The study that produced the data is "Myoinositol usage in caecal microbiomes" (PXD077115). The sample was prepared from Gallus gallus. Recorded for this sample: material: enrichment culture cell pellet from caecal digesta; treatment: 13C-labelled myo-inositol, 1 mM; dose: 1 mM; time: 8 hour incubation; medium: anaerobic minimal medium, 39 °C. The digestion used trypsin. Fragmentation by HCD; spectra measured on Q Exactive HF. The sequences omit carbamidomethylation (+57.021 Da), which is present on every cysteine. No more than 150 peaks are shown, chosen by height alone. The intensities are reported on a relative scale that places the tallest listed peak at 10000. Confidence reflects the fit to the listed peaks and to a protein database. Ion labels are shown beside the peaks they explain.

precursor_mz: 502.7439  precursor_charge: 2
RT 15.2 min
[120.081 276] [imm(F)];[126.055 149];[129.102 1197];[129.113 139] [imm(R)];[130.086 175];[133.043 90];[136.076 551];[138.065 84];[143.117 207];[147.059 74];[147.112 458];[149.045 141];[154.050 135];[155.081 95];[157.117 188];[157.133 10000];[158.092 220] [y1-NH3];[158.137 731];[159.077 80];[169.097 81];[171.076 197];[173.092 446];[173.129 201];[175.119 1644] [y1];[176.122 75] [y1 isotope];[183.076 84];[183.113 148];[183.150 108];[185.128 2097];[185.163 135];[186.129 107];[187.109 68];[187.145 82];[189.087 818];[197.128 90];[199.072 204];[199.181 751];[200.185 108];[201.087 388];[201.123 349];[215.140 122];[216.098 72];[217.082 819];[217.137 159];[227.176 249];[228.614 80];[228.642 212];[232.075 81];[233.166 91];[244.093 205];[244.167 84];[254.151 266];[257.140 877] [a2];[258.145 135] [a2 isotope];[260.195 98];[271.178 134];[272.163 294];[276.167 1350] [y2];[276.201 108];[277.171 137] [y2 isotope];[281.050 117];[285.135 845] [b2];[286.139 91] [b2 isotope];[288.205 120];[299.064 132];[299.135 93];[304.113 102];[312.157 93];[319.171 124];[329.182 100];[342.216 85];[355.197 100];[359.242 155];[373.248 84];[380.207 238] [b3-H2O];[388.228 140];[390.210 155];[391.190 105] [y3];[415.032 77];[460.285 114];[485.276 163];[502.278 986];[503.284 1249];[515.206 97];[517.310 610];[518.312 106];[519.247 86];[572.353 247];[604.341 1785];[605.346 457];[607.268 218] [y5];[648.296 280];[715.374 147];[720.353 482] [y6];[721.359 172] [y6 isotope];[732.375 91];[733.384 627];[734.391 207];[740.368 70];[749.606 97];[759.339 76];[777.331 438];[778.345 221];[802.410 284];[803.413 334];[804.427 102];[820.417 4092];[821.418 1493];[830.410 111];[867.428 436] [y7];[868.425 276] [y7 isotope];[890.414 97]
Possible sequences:
1. HFLSEDTR (confidence 99%)
Elemental formula: C43H65N13O15; Calculated mass: 1003.4723 Da; Precursor error: +0.9 ppm; Matched intensity: 16%; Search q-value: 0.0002; From protein: SEC14 like lipid binding 2 (SEC14L2, A0A8V0X4Q2); Residues: 219-226; Organism: Gallus gallus; Neutral mass: 1003.473 Da; Residues the ladder does not order: S4-E5
Another precursor seems to contribute: AISESGTAIR, 2+, precursor 502.77. Ions: b2 185.128, b3 272.163, y2 288.205, y3 359.242, y4 460.285, y5 517.310, y6 604.341, y7 733.384, y8 820.417